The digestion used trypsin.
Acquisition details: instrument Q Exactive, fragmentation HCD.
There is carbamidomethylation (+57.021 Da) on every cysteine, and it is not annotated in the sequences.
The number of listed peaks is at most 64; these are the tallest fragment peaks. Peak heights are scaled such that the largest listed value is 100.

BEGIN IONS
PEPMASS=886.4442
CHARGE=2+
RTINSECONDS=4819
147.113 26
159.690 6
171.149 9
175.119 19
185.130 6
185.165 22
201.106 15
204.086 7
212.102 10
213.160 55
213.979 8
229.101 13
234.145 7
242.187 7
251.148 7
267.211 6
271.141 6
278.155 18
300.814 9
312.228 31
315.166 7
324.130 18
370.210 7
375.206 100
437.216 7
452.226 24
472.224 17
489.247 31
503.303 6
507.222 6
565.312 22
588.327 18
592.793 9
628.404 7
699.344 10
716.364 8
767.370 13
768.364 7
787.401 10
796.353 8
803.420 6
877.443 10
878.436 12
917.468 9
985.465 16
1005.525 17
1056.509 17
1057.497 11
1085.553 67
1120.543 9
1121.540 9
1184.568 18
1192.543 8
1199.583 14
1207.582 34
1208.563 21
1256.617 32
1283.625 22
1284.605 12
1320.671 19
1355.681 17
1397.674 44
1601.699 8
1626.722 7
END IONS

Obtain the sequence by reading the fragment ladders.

Since the precursor at m/z 886.4442 has charge 2+, its neutral mass is 1770.874 Da.

Starting from water plus a proton (19.018), the y series reads from the C-terminus:
y1 147.113: +128.095 = K
y2 278.155: +131.042 = M
y3 375.206: +97.051 = P
y4 489.247: +114.041 = N
y5 588.327: +99.080 = V
y 1005.525: +417.198 = an unresolved gap
y 1120.543: +115.018 = D
y 1207.582: +87.039 = S
y 1320.671: +113.089 = L/I
From the last y ion up to MH+: 451.21 = an unresolved gap

b ladder, read from the N-terminal end, beginning with a proton (1.007):
b 315.166: +314.159 = a gap that could be K + W
b 452.226: +137.060 = H
b 565.312: +113.086 = L/I
b 767.370: +202.058 = a gap that could be A + M, or D + S
b 985.465: +218.095 = a gap that could be A + F
b 1056.509: +71.044 = A
b 1184.568: +128.059 = Q
b 1283.625: +99.057 = V
b 1397.674: +114.049 = N
MH+ less water exceeds the last b ion by 356.20, corresponding to an unresolved gap

Result: <gap 314.159>HLSD<gap 218.095>AQVNPMK, incomplete where a mass is shown. Each L may be isoleucine.

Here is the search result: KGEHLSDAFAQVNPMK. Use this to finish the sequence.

The gap of 314.159 is KGE, calculated 314.159.
The gap of 218.095 is AF, calculated 218.106.
Calculated mass 1770.872 Da; observed 1770.874 Da.

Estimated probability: 0.99
Peak labels: 147.113 (y(1)), 278.155 (y(2)), 375.206 (y(3)), 489.247 (y(4)), 588.327 (y(5)), 716.364 (y(6)), 787.401 (y(7)), 1005.525 (y(9)), 1120.543 (y(10)), 1207.582 (y(11)), 1320.671 (y(12)), 315.166 (b(3)), 452.226 (b(4)), 565.312 (b(5)), 767.370 (b(7)), 985.465 (b(9)), 1056.509 (b(10)), 1184.568 (b(11)), 592.793 (b(11)^2+), 1283.625 (b(12)), 1397.674 (b(13)), 699.344 (b(13)^2+), 472.224 (y(4)-NH3), 917.468 (y(8)-NH3), 877.443 (p-H2O^2+), 201.106 (int PM-CO), 212.102 (int NP), 229.101 (int PM), 251.148 (int HL), 324.130 (int GEH), 437.216 (int GEHL), 1121.540 (y(10) 13C)